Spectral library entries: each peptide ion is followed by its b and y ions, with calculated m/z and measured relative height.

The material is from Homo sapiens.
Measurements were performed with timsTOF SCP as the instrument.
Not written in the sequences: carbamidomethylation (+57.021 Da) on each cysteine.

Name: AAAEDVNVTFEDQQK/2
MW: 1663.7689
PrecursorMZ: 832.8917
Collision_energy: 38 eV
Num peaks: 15
214.119 53 b3
343.161 39 b4
458.188 28 b5
518.257 39 y4
557.257 49 b6
647.299 47 y5
671.299 36 b7
770.368 46 b8
794.368 19 y6
871.416 39 b9
895.416 100 y7
994.484 39 y8
1108.527 41 y9
1207.595 42 y10
1262.554 26 b12

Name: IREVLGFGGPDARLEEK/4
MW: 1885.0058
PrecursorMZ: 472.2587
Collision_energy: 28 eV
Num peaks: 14
203.103 64 y3 2+
373.214 31 y6 2+
399.235 44 b3
430.727 42 y7 2+
479.254 100 y8 2+
498.303 42 b4
536.275 50 y10 2+
609.809 32 y11 2+
611.388 18 b5
668.409 63 b6
674.383 54 y5
745.420 27 y6
957.500 5 y8
1071.543 43 y10

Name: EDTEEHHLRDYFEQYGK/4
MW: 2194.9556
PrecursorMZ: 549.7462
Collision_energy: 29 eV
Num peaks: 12
346.124 29 b3
367.198 100 y3
495.256 58 y4
624.299 40 y5
659.825 47 y10 2+
728.354 57 y11 2+
786.839 38 b12 2+
796.884 5 y12 2+
851.361 66 b13 2+
861.405 60 y13 2+
925.926 39 y14 2+
934.430 15 y7

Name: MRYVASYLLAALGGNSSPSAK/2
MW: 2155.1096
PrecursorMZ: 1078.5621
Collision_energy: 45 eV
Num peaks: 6
402.235 76 y4
489.267 58 y5
550.281 100 b4
804.385 49 y9
988.506 40 y11
1059.543 68 y12

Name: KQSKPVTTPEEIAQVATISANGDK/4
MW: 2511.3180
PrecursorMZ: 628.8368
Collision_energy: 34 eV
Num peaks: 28
262.140 28 y2
319.161 34 y3
344.193 26 b3
403.206 40 y8 2+
433.204 29 y4
435.756 28 b8 2+
472.288 54 b4
484.282 34 b9 2+
504.241 30 y5
548.803 74 b10 2+
591.273 57 y6
613.325 100 b11 2+
668.409 14 b6
669.867 33 b12 2+
704.357 60 y7
705.385 27 b13 2+
708.870 3 y14 2+
769.415 42 b14 2+
769.457 36 b7
805.405 63 y8
818.949 34 b15 2+
870.504 23 b8
876.442 44 y9
975.511 19 y10
1040.568 17 b20 2+
1097.589 8 b21 2+
1174.606 14 y12
1225.642 7 b11